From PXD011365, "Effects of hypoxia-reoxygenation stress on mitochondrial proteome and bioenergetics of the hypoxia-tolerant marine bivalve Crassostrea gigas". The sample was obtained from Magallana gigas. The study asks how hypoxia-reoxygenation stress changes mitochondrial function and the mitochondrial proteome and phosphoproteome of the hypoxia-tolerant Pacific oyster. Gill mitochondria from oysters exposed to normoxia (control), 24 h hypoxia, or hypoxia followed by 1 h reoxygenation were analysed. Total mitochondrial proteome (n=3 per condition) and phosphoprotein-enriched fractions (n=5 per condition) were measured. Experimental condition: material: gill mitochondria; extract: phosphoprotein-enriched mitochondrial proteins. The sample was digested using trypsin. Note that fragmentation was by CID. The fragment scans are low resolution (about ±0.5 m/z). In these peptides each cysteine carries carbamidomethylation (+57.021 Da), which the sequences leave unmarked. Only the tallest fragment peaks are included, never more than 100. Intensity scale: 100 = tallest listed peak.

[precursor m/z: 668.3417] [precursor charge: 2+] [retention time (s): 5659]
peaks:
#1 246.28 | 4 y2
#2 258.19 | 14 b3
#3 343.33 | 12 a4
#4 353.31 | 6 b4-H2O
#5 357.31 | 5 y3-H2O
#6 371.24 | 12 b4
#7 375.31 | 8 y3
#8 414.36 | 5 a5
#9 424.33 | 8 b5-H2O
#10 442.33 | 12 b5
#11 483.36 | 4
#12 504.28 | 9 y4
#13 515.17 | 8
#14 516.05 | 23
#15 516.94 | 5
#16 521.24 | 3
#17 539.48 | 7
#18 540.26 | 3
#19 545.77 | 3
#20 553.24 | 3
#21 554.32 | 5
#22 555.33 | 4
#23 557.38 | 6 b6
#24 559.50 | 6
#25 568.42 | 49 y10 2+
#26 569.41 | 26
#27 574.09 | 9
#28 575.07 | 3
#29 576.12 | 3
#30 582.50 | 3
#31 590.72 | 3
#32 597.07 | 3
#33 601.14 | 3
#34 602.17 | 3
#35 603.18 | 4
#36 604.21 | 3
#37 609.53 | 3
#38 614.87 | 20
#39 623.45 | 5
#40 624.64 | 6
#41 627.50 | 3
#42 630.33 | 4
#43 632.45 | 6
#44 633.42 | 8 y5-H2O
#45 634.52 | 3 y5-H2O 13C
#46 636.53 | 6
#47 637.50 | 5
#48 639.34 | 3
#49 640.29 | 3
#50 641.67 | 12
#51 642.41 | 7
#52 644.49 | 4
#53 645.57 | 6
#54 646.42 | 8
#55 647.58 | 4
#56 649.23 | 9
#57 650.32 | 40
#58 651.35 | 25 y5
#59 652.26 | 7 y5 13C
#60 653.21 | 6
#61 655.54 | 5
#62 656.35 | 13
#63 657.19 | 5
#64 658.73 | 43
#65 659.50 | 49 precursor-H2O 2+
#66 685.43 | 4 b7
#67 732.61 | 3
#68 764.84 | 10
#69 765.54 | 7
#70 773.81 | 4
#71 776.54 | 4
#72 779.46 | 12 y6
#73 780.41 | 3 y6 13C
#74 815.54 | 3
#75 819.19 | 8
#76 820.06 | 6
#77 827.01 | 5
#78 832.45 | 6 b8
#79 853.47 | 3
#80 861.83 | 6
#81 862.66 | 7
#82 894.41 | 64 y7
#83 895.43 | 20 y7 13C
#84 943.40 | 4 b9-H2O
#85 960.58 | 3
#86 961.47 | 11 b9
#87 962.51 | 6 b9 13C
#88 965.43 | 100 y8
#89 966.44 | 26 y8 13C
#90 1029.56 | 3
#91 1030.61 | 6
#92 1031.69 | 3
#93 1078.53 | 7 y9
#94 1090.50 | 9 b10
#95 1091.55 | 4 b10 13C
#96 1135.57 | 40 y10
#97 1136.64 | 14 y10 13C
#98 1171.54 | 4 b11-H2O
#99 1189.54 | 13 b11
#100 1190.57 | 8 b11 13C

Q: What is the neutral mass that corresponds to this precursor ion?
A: First m/z − 1.00728, then × 2: 1334.669 Da.

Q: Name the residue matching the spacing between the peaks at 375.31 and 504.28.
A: The distance between the peaks is 128.97, which fits the residue mass of glutamate (E), 129.04.

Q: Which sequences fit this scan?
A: SLGLADQFEEVK (99%)

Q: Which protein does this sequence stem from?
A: pyruvate carboxylase (CGI_10017251, K1QHI5), residues 1074 to 1085 (not unique: other genes encoding it, 2).

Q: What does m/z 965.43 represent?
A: That's y8 at m/z 965.43, in other words the last 8 residues (ADQFEEVK), charge 1+.